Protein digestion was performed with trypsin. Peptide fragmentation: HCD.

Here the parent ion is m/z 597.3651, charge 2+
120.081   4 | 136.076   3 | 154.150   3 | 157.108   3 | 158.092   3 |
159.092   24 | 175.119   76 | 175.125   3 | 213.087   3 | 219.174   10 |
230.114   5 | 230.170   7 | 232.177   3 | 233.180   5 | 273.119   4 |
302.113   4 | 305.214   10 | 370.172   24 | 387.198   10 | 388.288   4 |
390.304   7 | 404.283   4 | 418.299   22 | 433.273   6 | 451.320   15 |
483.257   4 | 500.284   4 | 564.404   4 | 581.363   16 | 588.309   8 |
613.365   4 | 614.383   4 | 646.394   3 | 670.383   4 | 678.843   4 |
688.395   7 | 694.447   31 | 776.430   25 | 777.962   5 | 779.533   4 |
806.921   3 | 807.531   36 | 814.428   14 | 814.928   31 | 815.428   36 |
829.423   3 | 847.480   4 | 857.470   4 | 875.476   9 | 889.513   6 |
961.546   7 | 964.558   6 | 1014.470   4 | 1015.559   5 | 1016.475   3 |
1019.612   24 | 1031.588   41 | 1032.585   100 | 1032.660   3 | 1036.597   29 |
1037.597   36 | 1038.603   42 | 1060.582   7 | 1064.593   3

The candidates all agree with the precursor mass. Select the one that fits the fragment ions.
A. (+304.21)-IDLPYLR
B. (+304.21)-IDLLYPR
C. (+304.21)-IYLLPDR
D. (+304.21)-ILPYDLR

C

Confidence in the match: strong
Peak labels: y1 (175.119), y3 (387.198), y4 (500.284), y5 (613.365), y6 (776.430), b1 (418.299), b2 (581.363), b3 (694.447), b4 (807.531), b6 (1019.612), y1-H2O (157.108), y1-NH3 (158.092), y2-NH3 (273.119), y3-NH3 (370.172), y4-NH3 (483.257), a1 (390.304), a4 (779.533), Y immonium (136.076), tag ion (305.214)